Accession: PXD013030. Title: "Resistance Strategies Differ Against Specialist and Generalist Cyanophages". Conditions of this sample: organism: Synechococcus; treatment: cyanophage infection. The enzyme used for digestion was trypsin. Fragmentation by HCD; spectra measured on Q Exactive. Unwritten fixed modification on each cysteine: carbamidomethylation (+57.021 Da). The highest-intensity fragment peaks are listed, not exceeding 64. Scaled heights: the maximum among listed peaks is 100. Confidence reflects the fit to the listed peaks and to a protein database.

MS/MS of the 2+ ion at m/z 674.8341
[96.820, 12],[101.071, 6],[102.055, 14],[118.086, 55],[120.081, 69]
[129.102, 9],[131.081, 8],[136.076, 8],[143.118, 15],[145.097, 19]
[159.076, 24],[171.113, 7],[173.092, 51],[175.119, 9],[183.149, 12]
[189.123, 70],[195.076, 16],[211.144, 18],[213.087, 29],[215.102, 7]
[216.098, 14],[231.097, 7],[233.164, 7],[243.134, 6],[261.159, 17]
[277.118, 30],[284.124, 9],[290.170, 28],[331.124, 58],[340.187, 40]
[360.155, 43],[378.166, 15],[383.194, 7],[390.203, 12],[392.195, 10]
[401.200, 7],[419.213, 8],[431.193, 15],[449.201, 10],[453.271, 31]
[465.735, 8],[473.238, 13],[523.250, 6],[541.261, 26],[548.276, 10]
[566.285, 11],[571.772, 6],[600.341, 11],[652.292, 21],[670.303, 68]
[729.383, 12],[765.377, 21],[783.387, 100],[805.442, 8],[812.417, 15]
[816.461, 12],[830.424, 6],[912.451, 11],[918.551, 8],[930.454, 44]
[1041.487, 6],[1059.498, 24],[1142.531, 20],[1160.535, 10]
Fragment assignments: 102.055 E immonium; 118.086 y1; 120.081 F immonium; 131.081 a2; 145.097 int TA-CO; 159.076 b2; 171.113 y2-H2O; 173.092 int TA; 183.149 int PL-CO; 189.123 y2; 211.144 int PL; 213.087 int DP; 216.098 b3; 231.097 int ET; 233.164 int LF-CO; 243.134 int LE; 261.159 int LF; 277.118 int FE; 290.170 y3; 331.124 b4; 340.187 int PLE; 360.155 int FET-H2O; 378.166 int FET; 383.194 int GDPL; 390.203 int ELF; 401.200 y4-H2O; 419.213 y4; 449.201 int FETA; 453.271 int PLEL; 523.250 b6-H2O; 541.261 b6; 548.276 y5-H2O; 566.285 y5; 600.341 int PLELF; 652.292 b7-H2O; 670.303 b7; 729.383 int PLELFE; 765.377 b8-H2O; 783.387 b8; 912.451 b9-H2O; 930.454 b9; 1041.487 b10-H2O; 1059.498 b10; 1142.531 b11-H2O; 1160.535 b11
Call: TGGDPLELFETAV [99%]
Molecular formula: C60H93N13O22
Monoisotopic mass: 1347.6558 Da
Mass error: -1.6 ppm
Explained intensity: 85%
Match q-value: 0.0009
Measured neutral mass: 1347.654 Da
Stretches of unproven order: T1-G2, P5-L6